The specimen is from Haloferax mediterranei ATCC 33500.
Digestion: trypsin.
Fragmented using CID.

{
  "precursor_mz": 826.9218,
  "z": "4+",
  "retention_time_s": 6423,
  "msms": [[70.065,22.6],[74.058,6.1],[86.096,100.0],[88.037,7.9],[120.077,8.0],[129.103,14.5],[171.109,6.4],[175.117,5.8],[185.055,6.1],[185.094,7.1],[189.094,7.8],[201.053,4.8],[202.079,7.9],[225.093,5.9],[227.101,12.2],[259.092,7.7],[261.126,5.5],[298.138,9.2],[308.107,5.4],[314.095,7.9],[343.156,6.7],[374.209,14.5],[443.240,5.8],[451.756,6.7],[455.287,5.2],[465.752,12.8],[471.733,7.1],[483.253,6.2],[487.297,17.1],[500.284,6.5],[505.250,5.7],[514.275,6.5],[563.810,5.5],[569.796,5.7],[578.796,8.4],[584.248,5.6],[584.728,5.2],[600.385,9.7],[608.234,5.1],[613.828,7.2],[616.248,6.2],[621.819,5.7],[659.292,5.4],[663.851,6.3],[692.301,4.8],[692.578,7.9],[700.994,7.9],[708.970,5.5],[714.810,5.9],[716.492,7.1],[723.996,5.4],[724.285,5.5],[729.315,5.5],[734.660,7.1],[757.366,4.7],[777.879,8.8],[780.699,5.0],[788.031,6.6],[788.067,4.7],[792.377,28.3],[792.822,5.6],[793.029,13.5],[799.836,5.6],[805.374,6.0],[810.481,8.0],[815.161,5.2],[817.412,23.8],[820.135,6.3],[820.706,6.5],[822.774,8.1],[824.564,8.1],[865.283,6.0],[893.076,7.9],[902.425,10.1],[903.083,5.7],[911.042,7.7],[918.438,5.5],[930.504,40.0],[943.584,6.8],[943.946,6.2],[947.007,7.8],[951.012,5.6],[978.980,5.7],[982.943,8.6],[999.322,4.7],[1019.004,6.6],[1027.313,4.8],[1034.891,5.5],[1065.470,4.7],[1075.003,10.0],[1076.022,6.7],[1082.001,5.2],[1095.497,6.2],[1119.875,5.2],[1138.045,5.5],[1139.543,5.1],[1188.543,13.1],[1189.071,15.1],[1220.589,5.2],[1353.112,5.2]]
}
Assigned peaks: 175.117 y1 | 374.209 y3 | 487.297 y4 | 600.385 y5 | 918.438 y15++ | 982.943 y16++ | 1075.003 y18++ | 1139.543 y19++ | 817.412 b7 | 930.504 b8 | 465.752 b8++ | 514.275 b9++ | 578.796 b10++ | 792.377 b20+++ | 1353.112 b23++ | 902.425 b23+++ | 563.810 y10-H2O++ | 569.796 b10-H2O++ | 298.138 PEA internal | 70.065 imm P | 74.058 imm T | 86.096 imm L/I | 88.037 imm D
Candidate peptides:
* IRDFLDGLPEALEEYHDM(+15.99)ITSNEILQAR (confidence 90%)
Modified residues: oxidation on M18; Chemical formula: C144H226N38O49S; Bonds covered: 11 of 27; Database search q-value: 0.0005; Source protein: NADH dehydrogenase, subunit CD (Ubiquinone) (nuoCD, I3R386); Observed mass: 3303.658 Da